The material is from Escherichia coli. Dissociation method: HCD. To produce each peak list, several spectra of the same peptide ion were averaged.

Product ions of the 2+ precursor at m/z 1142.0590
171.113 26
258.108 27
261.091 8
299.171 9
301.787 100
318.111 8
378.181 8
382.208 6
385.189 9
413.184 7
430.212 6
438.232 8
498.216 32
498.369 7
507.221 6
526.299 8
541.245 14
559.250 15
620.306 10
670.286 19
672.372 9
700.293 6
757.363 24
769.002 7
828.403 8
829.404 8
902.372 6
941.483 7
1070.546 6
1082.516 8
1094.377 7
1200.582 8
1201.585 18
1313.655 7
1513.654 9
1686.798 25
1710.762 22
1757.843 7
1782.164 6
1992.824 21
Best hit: AVLGNAAN(deam)EEIMQLAHLEC(cam)AK
Probability: 0.98
Modified residues: deamidation on N8 and carbamidomethylation on C19 | Elemental formula: C96H159N27O33S2 | Protein's organism: Escherichia coli
Peak labels:
- b2+, 171.113
- int AAN(deam), 258.108
- y3+, 378.181
- b5-NH3+, 438.232
- y4+, 507.221
- b6+, 526.299
- y5+, 620.306
- y6+, 757.363
- y7+, 828.403
- y7+ 13C, 829.404
- y8+, 941.483
- y10+, 1200.582
- y11+, 1313.655
- y14+, 1686.798
- y15+, 1757.843